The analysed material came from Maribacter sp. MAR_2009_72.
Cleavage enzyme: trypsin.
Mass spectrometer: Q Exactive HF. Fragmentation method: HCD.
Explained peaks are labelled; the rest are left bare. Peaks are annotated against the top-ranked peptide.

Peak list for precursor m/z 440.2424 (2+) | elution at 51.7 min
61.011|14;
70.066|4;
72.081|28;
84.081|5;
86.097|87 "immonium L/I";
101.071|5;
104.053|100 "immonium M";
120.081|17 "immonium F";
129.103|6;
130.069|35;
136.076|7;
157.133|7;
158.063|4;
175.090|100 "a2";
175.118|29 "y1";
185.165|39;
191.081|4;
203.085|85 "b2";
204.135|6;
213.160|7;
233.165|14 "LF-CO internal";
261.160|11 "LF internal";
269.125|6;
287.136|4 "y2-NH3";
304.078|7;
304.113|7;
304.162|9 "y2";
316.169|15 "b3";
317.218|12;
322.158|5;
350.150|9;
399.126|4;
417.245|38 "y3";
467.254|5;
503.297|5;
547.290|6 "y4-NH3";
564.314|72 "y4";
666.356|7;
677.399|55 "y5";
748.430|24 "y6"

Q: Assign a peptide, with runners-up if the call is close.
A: MALFLER, probability 0.99

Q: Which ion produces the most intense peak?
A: The ion immonium M accounts for m/z 104.053: the immonium ion of methionine.